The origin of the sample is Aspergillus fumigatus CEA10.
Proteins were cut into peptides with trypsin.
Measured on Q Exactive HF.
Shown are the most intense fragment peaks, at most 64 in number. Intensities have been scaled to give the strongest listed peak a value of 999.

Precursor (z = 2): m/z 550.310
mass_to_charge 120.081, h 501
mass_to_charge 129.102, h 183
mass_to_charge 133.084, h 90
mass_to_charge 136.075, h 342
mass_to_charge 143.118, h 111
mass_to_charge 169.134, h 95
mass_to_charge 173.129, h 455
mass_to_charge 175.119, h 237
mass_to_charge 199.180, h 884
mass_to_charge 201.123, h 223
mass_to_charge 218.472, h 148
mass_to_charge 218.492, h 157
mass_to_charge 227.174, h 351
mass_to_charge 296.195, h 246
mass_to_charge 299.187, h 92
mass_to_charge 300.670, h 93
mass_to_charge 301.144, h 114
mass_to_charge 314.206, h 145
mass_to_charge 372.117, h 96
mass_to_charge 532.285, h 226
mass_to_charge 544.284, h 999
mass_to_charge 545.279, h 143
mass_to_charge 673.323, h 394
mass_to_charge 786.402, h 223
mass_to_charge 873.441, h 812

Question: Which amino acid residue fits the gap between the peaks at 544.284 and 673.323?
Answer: They sit 129.039 apart, and that matches glutamate (E) (residue mass 129.043).

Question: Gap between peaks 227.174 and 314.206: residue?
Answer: The separation is 87.032, consistent with serine (S) at residue mass 87.032.

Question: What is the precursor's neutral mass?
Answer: 1098.605 Da, which is the difference m/z − 1.00728 multiplied by 2.

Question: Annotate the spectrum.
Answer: {"175.12": "y1 +R", "544.28": "y5", "673.32": "y6 +E", "786.40": "y7 +I", "873.44": "y8 +S", "227.17": "b2 +LL", "314.21": "b3 +S", "296.20": "b3-H2O", "199.18": "a2", "173.13": "internal LS-CO", "201.12": "internal LS"}

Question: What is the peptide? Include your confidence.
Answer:
1. LLSIEPNTGR, near certain, 99%

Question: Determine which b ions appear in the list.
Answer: b2 and b3.

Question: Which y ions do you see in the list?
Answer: y1, y5, y6, y7 and y8.

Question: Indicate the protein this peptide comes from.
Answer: TauD/TfdA-like domain-containing protein (KXV57_000262, A0A8H4MUV3), residues 263 to 272.

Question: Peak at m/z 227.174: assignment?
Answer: The annotation at m/z 227.174 is b2, which stands for the first 2 residues (LL), charge 1+.